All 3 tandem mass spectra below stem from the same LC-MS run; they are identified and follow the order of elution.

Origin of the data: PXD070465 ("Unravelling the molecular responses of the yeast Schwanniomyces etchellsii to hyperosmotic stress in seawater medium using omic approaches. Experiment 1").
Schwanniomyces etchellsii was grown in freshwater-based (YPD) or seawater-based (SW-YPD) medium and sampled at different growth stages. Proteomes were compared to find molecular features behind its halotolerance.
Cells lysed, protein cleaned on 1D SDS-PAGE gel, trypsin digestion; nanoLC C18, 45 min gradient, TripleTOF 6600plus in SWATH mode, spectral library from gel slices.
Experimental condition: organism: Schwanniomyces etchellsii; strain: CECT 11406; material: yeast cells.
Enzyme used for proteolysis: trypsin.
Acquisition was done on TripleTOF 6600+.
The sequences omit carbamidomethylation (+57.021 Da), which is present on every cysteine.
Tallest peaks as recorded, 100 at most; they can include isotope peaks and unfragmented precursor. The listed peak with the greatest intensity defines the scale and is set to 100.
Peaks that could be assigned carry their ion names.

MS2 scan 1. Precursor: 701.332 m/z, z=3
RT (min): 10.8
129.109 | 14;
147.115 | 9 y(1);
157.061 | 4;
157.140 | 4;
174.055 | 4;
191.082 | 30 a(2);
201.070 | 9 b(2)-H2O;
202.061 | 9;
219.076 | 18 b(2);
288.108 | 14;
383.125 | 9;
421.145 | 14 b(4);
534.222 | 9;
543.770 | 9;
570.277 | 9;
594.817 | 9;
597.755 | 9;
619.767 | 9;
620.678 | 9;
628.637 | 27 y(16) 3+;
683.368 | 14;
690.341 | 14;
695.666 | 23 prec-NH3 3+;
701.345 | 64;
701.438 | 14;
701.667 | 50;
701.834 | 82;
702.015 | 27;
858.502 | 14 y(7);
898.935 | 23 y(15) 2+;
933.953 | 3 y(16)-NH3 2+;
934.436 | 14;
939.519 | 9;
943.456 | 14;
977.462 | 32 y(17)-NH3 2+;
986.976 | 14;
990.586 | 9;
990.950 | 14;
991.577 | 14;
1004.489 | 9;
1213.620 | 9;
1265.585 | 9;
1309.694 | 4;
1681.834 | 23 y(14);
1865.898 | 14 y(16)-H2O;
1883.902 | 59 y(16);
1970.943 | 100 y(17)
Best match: MSSDTDNEHQVIREEALK
Confidence: 0.90

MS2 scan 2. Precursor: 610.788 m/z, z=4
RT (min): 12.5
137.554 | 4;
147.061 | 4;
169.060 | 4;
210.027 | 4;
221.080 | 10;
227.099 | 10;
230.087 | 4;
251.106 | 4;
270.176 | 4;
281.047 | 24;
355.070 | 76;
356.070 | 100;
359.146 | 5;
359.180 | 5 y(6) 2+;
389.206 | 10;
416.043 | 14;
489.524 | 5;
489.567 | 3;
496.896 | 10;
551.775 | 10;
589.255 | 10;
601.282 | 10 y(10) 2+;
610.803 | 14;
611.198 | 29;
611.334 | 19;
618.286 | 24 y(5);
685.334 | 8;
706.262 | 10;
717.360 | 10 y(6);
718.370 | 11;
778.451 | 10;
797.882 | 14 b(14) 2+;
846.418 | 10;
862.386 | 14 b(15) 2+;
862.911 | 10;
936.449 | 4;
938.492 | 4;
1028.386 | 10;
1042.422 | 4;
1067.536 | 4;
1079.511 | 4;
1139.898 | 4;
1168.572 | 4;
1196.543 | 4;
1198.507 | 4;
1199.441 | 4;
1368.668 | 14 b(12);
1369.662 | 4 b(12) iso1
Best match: LGGYHPVRTEEEPEEVNDDVR
Confidence: 0.90

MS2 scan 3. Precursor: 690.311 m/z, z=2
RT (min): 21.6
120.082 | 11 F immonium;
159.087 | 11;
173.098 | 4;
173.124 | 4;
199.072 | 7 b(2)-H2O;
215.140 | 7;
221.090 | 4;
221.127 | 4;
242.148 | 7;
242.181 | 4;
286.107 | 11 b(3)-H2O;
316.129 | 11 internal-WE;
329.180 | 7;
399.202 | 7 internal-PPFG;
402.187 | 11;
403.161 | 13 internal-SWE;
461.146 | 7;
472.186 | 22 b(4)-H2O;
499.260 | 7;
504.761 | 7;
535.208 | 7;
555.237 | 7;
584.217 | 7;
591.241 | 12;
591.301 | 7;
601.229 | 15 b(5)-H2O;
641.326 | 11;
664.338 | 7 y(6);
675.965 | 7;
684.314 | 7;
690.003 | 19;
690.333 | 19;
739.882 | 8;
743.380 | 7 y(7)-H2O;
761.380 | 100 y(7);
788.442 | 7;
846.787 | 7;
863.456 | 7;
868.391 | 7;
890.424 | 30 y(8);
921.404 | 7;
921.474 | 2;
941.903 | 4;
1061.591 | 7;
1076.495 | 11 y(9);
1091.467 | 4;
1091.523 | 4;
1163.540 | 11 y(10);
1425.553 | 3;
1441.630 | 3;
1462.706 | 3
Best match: ESSWEPPFGTDK
Confidence: 0.90